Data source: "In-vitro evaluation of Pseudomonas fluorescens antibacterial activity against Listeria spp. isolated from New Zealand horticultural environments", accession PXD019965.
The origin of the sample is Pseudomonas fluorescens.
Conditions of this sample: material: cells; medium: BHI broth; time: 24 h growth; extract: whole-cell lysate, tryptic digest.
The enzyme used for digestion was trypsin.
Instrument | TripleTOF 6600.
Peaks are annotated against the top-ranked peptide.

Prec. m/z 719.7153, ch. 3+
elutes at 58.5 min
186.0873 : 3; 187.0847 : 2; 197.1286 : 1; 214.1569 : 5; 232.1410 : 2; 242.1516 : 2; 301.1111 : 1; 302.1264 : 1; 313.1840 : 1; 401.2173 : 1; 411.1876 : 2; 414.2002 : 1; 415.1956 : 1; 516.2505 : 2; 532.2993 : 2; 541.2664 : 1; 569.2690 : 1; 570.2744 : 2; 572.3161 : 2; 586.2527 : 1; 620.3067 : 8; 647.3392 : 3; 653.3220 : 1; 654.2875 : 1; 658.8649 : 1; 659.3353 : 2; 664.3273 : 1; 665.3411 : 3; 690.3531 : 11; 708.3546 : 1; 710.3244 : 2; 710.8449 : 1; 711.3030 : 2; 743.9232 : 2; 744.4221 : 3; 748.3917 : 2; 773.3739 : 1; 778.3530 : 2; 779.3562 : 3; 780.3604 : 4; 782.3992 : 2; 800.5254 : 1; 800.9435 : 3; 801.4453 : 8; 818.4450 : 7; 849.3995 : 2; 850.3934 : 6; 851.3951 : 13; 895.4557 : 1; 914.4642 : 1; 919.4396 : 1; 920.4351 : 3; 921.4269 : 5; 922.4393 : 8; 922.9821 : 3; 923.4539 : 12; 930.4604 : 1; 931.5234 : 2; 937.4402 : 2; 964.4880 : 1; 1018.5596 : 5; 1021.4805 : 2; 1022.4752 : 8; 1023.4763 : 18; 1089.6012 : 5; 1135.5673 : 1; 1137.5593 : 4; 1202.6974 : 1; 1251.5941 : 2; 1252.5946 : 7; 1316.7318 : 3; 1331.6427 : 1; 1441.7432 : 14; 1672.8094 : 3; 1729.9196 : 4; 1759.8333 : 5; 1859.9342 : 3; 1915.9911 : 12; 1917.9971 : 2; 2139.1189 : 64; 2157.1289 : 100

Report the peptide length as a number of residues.
Residues: 21.

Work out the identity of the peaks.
[(232.1410, "y2 +GR"), (690.3531, "y7"), (818.4450, "y8 +K"), (931.5234, "y9 +I"), (1018.5596, "y10 +S"), (1089.6012, "y11 +A"), (1202.6974, "y12 +L"), (1316.7318, "y13 +N"), (658.8649, "y13^2+"), (743.9232, "y15^2+ +GI"), (800.9435, "y16^2+ +N"), (1729.9196, "y17 +E"), (922.9821, "y18^2+ +D"), (1915.9911, "y19 +A"), (242.1516, "b2 +QL"), (313.1840, "b3 +A"), (401.2173, "y8-17^2+"), (914.4642, "y18-17^2+"), (411.1876, "b4-17"), (710.3244, "b7-18"), (711.3030, "b7-17"), (937.4402, "b9-18"), (214.1569, "a2"), (2157.1289, "precursor")]

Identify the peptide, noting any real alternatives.
QLADENGINLASIKGTGKDGR
Confidence in the match: 0.99

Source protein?
2-oxoglutarate dehydrogenase complex dihydrolipoyllysine-residue succinyltransferase (odhB, A0ACD4XY31), residues 117 to 137 (not unique: other genes encoding it, 1).